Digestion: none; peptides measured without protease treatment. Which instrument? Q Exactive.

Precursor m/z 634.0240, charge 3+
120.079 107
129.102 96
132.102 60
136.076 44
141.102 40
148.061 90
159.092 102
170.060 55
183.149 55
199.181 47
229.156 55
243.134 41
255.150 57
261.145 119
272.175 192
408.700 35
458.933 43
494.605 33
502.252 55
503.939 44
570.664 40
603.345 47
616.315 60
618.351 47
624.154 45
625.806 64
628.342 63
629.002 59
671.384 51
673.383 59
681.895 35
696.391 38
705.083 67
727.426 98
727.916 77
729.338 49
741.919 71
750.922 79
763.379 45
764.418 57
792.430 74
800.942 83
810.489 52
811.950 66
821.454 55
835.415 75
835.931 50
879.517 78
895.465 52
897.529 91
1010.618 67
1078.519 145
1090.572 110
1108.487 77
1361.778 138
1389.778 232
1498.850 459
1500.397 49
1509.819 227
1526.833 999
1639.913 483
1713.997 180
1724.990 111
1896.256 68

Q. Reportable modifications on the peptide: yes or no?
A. None to report.

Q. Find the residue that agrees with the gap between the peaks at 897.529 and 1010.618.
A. Delta = 113.089; match: leucine or isoleucine (L/I) (residue mass 113.084).

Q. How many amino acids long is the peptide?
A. The peptide is 15 residues long.

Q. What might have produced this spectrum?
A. WIQRILSLQNHHIIE, 99%

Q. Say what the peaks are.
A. y1 = 148.061 | W immonium = 159.092 | y2-18 = 243.134 | y2 = 261.145 | a2 = 272.175 | internal NHHI = 502.252 | b10-17^2 = 618.351 | prec-17^3 = 628.342 | y12-18^2 = 727.916 | y13-17^2 = 792.430 | y13^2 = 800.942 | b6 = 810.489 | b13-17^2 = 811.950 | b7-18 = 879.517 | b7 = 897.529 | b8 = 1010.618 | y9 = 1090.572 | a11 = 1361.778 | b11 = 1389.778 | a12 = 1498.850 | b12-17 = 1509.819 | b12 = 1526.833 | b13 = 1639.913 | y14 = 1713.997